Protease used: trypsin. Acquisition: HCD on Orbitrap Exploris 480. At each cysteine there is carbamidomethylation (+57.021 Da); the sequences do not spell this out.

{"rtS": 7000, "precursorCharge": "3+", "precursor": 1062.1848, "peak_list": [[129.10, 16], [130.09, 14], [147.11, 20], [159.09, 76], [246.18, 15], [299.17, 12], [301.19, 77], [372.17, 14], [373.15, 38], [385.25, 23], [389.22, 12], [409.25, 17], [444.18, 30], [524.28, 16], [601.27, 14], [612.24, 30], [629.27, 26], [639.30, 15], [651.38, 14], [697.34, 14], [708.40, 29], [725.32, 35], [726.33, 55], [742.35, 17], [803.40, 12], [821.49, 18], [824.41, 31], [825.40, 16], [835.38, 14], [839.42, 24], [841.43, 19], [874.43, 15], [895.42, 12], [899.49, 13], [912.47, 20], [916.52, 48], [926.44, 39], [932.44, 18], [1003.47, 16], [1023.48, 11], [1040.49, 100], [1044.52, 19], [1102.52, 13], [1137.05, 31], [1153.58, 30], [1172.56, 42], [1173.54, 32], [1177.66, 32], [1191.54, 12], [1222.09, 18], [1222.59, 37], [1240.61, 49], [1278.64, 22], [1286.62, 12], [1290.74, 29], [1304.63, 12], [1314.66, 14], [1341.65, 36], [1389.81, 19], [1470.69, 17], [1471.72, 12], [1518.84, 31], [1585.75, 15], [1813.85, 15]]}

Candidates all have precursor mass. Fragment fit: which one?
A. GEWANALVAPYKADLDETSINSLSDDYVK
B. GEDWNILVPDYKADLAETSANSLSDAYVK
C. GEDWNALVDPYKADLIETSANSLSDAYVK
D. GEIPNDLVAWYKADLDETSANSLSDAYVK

Candidate A.

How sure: 99%
Peak annotations:
129.10 → y1-H2O
130.09 → y1-NH3
147.11 → y1
159.09 → imm W
246.18 → y2
299.17 → internal-NAL
372.17 → internal-WAN
373.15 → b3
389.22 → internal-PYK
409.25 → y3
444.18 → b4
524.28 → y4
601.27 → a6
612.24 → b6-NH3
629.27 → b6
639.30 → y5
725.32 → b7-NH3
726.33 → y6
742.35 → b7
824.41 → b8-NH3
839.42 → y7
841.43 → b8
895.42 → b9-NH3
912.47 → b9
926.44 → y8
1023.48 → y9-NH3
1040.49 → y9
1137.05 → y20++
1153.58 → y10
1172.56 → b11
1173.54 → b22++
1222.09 → y22++
1222.59 → y11-H2O
1240.61 → y11
1278.64 → y23++
1341.65 → y12
1470.69 → y13
1585.75 → y14
1813.85 → y16
Probable co-eluting peptide: FEGSSVEVLDGAIIGGPPVPGK (2+, m/z 1063.06): y3 301.19, y7 651.38, y8 708.40, y9 821.49, b8 835.38, y13 1177.66, y14 1290.74, y15 1389.81